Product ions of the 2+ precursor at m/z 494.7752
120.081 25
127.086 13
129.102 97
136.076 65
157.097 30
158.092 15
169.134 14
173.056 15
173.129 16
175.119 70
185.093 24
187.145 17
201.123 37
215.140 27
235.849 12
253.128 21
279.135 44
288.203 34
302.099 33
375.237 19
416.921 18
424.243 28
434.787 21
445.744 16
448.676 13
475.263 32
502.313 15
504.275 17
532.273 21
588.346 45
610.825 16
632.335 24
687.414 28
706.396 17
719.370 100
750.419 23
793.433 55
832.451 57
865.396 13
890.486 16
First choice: GVLSQESIR
Confidence: confident, 99%
Could also be: none close
Elemental formula: C41H73N13O15
Calculated monoisotopic mass: 987.5349 Da
Error: +0.9 ppm
Explained intensity: 38%
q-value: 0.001
Organism: Salpingoeca rosetta
Fragment assignments:
129.102: a2
157.097: b2
158.092: y1-NH3
175.119: y1
288.203: y2
375.237: y3
504.275: y4
632.335: y5
719.370: y6
832.451: y7

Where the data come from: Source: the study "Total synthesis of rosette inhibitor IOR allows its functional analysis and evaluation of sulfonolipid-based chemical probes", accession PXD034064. The peptides result from digestion with trypsin.